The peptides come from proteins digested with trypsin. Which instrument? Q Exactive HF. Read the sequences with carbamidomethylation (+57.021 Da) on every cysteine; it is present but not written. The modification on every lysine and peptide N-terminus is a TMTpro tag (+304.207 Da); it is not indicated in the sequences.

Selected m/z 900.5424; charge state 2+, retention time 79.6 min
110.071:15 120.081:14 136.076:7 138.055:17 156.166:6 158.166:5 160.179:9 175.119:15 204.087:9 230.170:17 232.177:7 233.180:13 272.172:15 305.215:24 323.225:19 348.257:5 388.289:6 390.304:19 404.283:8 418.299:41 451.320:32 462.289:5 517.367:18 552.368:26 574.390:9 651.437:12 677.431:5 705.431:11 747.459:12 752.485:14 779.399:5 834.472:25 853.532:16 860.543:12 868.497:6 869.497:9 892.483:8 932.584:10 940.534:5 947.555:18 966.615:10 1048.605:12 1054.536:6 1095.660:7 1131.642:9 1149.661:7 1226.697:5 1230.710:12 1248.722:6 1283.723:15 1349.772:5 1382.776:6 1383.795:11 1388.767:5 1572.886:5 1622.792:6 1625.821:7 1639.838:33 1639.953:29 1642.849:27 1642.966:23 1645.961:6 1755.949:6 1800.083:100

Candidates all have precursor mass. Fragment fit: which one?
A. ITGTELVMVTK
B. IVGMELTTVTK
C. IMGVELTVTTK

B, which is IVGMELTTVTK. A count of matched b and y ions gives 8 for A, 19 for B and 14 for C.

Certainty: 99%
Assigned peaks: 451.320 y1 | 552.368 y2 | 651.437 y3 | 752.485 y4 | 853.532 y5 | 966.615 y6 | 1095.660 y7 | 1226.697 y8 | 1283.723 y9 | 418.299 b1 | 517.367 b2 | 574.390 b3 | 705.431 b4 | 834.472 b5 | 947.555 b6 | 1048.605 b7 | 1149.661 b8 | 1248.722 b9 | 1349.772 b10 | 1131.642 b8-H2O | 1230.710 b9-H2O | 390.304 a1 | 677.431 a4 | 1800.083 precursor | 305.215 cleaved tag